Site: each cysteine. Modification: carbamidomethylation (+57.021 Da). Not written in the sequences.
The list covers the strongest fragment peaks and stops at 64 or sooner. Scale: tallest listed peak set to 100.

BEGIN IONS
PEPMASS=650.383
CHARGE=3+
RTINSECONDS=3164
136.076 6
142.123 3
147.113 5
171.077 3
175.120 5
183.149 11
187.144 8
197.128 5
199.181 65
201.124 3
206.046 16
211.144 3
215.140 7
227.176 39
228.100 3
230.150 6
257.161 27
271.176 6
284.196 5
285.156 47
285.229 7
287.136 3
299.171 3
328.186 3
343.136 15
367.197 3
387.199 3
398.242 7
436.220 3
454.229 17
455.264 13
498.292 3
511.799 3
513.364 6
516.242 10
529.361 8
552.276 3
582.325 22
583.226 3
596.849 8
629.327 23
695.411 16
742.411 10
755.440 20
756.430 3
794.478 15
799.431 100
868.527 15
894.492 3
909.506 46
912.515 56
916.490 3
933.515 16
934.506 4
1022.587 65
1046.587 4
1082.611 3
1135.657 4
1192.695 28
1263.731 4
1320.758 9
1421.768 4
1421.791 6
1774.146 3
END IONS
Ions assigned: y(1) (147.113); y(3) (367.197); y(4) (454.229); y(5) (582.325); y(6) (695.411); y(7) (794.478); y(8) (909.506); y(9) (1022.587); y(9)^2+ (511.799); y(11) (1192.695); y(11)^2+ (596.849); y(12) (1263.731); y(13) (1320.758); y(14) (1421.791); b(2) (227.176); y(4)-18 (436.220); a(2) (199.181); internal LT-28 (187.144); internal LT-18 (197.128); internal LT (215.140); internal GII (284.196); internal TGAG (287.136); internal GAGI (299.171); internal IDV (328.186); imm Y (136.076)
Peptide call: LLLTSTGAGIIDVIKSGYK, firm, 99%
Modified residues: none
Share of listed intensity explained: 45%
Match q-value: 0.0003
Protein match: Chitinase-like protein 3 (Chil3, O35744)
Precursor neutral mass: 1948.127 Da

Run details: The sample originates from Mus musculus. The sample: strain: C57BL/6; material: knee joint cartilage; health: osteoarthritis (anterior cruciate ligament transection). The protease here was trypsin. Data were collected on Q Exactive HF.